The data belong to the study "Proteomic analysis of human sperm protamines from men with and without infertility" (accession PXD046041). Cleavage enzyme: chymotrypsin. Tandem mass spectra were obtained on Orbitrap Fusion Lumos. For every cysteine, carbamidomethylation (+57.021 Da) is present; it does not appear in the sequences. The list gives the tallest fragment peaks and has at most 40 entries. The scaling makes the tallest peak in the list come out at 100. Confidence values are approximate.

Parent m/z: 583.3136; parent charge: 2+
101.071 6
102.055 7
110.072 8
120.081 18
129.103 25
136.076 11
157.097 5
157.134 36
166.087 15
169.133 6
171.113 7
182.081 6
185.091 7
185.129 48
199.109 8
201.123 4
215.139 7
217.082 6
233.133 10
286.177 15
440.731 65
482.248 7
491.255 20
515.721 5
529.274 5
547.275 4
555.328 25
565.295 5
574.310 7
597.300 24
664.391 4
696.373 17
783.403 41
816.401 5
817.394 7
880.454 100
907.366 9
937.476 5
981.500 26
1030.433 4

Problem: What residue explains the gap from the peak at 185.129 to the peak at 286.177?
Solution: Delta = 101.048; match: threonine (T) (residue mass 101.048).

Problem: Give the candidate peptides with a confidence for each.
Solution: AITPSVSRTSF
Chance of being right: 99%
Other candidates: none

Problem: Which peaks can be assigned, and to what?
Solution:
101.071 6 ?
102.055 7 ?
110.072 8 ?
120.081 18 imm(F)
129.103 25 ?
136.076 11 ?
157.097 5 internal-PS-CO
157.134 36 a2
166.087 15 y1
169.133 6 ?
171.113 7 internal-TP-CO
182.081 6 ?
185.091 7 internal-PS
185.129 48 b2
199.109 8 internal-TP
201.123 4 ?
215.139 7 internal-IT
217.082 6 ?
233.133 10 ?
286.177 15 b3
440.731 65 y8^2
482.248 7 y9-H2O^2
491.255 20 y9^2
515.721 5 ?
529.274 5 ?
547.275 4 ?
555.328 25 ?
565.295 5 ?
574.310 7 parent-H2O^2
597.300 24 y5
664.391 4 ?
696.373 17 y6
783.403 41 y7
816.401 5 ?
817.394 7 ?
880.454 100 y8
907.366 9 ?
937.476 5 ?
981.500 26 y9
1030.433 4 ?

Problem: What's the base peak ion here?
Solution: m/z 880.454: y8, the last 8 residues (PSVSRTSF), charge 1+.

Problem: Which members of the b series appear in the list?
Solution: b2 and b3.

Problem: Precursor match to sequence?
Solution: Expected m/z 583.3142; deviation -1.1 ppm.